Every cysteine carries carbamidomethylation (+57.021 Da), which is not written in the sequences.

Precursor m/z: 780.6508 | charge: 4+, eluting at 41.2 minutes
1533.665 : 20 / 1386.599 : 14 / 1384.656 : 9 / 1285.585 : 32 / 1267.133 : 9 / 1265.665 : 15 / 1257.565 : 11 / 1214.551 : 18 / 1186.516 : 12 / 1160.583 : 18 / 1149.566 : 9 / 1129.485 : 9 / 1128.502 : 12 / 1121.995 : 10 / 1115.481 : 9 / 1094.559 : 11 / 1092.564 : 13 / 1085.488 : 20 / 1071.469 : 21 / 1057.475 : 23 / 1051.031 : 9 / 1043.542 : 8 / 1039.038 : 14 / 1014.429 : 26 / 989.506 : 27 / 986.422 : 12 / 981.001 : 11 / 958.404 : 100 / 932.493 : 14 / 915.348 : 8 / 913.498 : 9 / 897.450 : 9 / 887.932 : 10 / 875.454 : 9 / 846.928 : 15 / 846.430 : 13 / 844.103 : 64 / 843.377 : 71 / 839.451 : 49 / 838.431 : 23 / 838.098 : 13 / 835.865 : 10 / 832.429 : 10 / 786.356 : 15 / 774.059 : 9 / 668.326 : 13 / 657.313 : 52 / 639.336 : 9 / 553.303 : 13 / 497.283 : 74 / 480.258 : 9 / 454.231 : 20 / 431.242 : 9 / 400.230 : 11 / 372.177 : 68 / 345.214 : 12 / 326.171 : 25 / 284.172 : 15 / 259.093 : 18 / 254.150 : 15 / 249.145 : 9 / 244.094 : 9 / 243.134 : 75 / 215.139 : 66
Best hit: none found

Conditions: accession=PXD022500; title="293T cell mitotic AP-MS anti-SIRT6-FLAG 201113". The sample is from Homo sapiens. Paclitaxel-arrested 293T cells lysed, anti-FLAG immunoprecipitation, SDS-PAGE, in-gel tryptic digestion; nano-LC C18 120 min gradient, Q Exactive HF-X DDA, ion trap CID MS/MS; Sequest HT/Proteome Discoverer and SAINT scoring. Digested with trypsin. The method of fragmentation was HCD.